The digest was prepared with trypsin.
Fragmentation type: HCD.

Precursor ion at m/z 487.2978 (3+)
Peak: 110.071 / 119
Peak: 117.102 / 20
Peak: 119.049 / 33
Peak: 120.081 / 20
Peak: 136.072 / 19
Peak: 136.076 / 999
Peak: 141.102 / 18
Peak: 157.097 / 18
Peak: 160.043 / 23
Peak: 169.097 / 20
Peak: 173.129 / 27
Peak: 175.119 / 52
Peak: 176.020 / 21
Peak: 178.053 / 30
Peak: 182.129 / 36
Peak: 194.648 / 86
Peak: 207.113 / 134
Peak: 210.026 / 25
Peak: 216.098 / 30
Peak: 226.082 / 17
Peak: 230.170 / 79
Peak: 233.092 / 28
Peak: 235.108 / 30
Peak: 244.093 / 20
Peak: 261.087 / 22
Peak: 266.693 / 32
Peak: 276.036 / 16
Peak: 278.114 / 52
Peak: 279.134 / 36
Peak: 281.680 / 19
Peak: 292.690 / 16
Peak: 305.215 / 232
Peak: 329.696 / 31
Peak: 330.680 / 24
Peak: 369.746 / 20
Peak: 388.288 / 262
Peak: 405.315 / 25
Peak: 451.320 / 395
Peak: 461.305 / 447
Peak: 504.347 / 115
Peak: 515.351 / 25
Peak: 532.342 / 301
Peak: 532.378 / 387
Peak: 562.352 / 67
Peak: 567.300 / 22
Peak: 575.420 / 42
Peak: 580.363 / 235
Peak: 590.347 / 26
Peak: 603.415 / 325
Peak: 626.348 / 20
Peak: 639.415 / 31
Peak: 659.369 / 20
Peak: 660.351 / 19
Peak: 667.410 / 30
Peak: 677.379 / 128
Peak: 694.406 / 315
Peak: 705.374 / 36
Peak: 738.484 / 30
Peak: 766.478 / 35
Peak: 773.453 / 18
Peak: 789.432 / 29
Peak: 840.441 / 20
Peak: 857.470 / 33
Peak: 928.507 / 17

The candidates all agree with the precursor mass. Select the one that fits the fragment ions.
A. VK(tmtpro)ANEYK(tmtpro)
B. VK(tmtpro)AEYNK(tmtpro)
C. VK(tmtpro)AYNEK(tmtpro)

VK(tmtpro)AYNEK(tmtpro), candidate C.

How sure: 0.98
Marked peaks: Y immonium at 136.076, int(AY-CO) at 207.113, int(NE-CO) at 216.098, int(NE-H2O) at 226.082, int(AY) at 235.108, int(NE) at 244.093, b2^2 at 266.693, int(YN) at 278.114, y2-H2O^2 at 281.680, cleaved tag at 305.215, y1 at 451.320, int(K(tmtpro)A) at 504.347, b2-NH3 at 515.351, b2 at 532.378, y2-H2O at 562.352, a3 at 575.420, y2 at 580.363, b3 at 603.415, int(K(tmtpro)AY) at 667.410, y3-NH3 at 677.379, y3 at 694.406, a4 at 738.484, b4 at 766.478, y4-NH3 at 840.441, y4 at 857.470, y5 at 928.507